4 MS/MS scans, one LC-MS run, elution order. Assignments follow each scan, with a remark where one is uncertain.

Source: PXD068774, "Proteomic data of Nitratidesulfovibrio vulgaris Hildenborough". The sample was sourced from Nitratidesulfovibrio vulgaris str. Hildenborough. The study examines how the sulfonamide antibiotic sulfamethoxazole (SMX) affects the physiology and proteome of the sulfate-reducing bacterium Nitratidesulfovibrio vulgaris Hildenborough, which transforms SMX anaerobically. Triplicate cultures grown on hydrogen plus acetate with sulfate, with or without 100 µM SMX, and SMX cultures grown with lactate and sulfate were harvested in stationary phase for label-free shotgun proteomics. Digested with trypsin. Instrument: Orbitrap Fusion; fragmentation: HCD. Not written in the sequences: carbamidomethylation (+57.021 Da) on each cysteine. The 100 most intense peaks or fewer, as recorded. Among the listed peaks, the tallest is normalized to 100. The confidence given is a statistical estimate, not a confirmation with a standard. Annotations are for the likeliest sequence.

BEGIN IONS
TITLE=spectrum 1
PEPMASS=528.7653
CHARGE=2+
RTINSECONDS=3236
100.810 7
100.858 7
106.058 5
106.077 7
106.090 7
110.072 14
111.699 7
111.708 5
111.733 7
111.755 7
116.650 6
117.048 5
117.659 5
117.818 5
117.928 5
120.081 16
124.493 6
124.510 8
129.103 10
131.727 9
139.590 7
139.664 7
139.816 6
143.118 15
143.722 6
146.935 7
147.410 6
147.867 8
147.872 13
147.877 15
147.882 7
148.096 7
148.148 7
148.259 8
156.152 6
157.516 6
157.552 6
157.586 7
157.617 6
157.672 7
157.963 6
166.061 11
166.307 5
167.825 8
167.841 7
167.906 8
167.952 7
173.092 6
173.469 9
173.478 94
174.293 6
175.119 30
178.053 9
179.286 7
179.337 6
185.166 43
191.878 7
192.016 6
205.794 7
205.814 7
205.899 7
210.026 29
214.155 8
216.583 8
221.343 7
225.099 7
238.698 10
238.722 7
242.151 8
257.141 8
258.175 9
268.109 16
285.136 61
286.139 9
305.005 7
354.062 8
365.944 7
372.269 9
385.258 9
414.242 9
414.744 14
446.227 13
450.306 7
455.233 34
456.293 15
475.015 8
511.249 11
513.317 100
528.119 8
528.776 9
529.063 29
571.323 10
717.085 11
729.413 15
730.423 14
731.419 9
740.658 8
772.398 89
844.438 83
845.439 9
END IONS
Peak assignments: [(175.119, "y1 +R"), (513.317, "y4 +PLQ"), (772.398, "y7 +SGD"), (455.233, "y8^2 +H"), (285.136, "b2 +FH"), (446.227, "y8-H2O^2"), (257.141, "a2"), (110.072, "imm. H"), (120.081, "imm. F"), (286.139, "b2 iso1")]
ID: FHSGDPLQR 0.55
Neutral mass: 1055.516 Da
Probable co-eluting peptide: LVDCLAPLR, 2+, precursor 528.80. Ions: y3 385.258, y4 456.293, y6 729.413, y7 844.438

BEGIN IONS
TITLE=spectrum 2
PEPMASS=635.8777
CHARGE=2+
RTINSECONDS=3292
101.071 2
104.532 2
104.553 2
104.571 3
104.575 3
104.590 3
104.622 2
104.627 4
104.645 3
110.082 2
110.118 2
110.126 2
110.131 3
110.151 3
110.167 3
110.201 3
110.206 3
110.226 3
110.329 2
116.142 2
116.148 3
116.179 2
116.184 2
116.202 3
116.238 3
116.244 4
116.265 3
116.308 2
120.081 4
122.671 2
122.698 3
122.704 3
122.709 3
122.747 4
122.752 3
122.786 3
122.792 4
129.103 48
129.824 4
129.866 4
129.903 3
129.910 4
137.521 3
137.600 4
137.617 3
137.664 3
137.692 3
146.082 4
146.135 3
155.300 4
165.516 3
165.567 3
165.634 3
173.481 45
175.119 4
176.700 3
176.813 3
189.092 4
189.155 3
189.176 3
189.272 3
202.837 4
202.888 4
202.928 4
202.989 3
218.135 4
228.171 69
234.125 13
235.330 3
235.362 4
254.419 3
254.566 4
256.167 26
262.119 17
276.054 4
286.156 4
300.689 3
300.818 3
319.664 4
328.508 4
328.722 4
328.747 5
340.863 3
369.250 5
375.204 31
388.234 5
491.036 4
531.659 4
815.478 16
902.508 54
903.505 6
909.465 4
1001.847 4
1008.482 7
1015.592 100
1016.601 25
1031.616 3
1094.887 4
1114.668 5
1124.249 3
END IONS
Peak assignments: none
ID: none found
Neutral mass: 1269.741 Da

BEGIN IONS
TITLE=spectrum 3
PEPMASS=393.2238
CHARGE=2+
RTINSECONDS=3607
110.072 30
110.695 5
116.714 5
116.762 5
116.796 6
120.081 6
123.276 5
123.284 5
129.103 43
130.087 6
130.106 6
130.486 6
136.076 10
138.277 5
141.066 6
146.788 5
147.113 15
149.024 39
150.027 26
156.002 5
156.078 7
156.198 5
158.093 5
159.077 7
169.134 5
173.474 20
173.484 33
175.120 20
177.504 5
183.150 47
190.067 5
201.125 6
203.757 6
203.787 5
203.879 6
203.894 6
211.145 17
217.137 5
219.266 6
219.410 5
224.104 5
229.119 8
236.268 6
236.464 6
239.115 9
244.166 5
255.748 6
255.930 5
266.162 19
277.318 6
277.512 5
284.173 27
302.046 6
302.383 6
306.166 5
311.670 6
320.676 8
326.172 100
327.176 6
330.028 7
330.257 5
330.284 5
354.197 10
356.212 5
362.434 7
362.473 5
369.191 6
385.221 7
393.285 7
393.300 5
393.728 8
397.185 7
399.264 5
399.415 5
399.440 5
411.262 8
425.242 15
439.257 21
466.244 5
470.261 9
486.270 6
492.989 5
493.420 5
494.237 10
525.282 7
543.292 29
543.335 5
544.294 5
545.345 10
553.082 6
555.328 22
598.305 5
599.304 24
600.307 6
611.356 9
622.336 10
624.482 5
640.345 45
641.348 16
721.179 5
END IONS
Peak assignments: none
ID: none found
Neutral mass: 784.433 Da

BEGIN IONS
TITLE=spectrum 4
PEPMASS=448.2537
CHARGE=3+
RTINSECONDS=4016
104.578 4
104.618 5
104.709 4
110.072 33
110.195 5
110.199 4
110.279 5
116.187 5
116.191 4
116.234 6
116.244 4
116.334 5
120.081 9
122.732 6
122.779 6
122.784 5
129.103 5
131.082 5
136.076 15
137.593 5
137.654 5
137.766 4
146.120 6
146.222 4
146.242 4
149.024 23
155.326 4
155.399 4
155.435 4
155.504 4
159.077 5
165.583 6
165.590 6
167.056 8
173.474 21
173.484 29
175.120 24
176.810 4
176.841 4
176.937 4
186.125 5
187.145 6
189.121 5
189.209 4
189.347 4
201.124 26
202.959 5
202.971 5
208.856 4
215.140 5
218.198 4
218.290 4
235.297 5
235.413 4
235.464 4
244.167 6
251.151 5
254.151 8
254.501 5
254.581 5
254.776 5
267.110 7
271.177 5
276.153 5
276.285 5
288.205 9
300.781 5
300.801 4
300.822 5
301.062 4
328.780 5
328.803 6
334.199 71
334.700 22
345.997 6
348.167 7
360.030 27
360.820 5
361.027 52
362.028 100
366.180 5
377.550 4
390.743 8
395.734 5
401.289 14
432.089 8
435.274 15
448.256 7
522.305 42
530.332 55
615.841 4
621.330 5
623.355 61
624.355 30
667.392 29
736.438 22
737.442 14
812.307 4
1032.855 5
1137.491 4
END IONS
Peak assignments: none
ID: no reliable match
Neutral mass: 1341.739 Da